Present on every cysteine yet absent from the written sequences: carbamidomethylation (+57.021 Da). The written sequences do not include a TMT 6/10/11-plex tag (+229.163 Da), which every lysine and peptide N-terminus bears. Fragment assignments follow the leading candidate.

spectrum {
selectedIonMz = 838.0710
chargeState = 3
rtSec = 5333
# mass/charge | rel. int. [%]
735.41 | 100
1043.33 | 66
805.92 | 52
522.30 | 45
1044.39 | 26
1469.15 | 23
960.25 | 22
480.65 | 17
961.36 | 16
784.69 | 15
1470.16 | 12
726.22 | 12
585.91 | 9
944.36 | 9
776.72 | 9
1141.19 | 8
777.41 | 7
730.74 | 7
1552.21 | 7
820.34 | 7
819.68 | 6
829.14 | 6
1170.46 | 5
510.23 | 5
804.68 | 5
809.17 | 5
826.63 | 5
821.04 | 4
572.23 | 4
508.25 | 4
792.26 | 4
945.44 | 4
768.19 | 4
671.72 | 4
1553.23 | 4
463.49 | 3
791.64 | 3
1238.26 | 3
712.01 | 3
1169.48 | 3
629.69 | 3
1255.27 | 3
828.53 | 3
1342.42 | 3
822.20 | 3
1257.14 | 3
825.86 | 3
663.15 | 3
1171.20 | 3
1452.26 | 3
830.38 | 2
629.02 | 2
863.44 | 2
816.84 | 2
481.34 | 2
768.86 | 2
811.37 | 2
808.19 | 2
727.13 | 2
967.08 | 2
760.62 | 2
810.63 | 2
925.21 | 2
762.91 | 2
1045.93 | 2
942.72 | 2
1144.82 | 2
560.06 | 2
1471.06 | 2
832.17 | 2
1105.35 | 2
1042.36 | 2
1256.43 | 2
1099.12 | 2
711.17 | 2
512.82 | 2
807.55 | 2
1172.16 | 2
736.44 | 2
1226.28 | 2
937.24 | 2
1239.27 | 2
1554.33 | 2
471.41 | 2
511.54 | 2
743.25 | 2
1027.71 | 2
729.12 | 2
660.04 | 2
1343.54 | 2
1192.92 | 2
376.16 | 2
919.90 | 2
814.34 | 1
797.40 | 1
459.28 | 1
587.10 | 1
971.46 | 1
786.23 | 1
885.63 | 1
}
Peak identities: {"663.15": "y6", "792.26": "y7 +E", "863.44": "y8 +A", "960.25": "y9 +P", "480.65": "y9^2", "1170.46": "y11 +PI", "585.91": "y11^2", "735.41": "y14^2 +PDS", "784.69": "y15^2 +V", "572.23": "b3 +DNL", "944.36": "b7", "1043.33": "b8 +V", "522.30": "b8^2", "1342.42": "b11 +PDS", "671.72": "b11^2", "776.72": "b13^2 +PI", "1141.19": "b20^2", "1169.48": "b21^2 +G", "726.22": "b5-NH3 or y14-H2O^2", "945.44": "b7 13C", "961.36": "y9 13C", "1044.39": "b8 13C", "1343.54": "b11 13C"}
Suggested sequence: DNLGNSNVPDSPIPAECEAAGR (prob. 0.99)
Mods: only the fixed ones
Monoisotopic mass: 2511.1863 Da
Precursor error: +1.9 ppm
Observed mass: 2511.191 Da
Stretches of unproven order: D1-L3, G4-N7, P9-S11, P12-I13, C17-A20

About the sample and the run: The study's record names Homo sapiens and Mus musculus. Conditions of this sample: material: hippocampus; tmt channels: Ubqln2 knockout and wild type littermates mixed; method: TMT10-plex SPS-MS3, Orbitrap Fusion; fraction: 5. Protease for the digest: trypsin. MS/MS fragmentation: CID. Fragment tolerance: 0.5 m/z.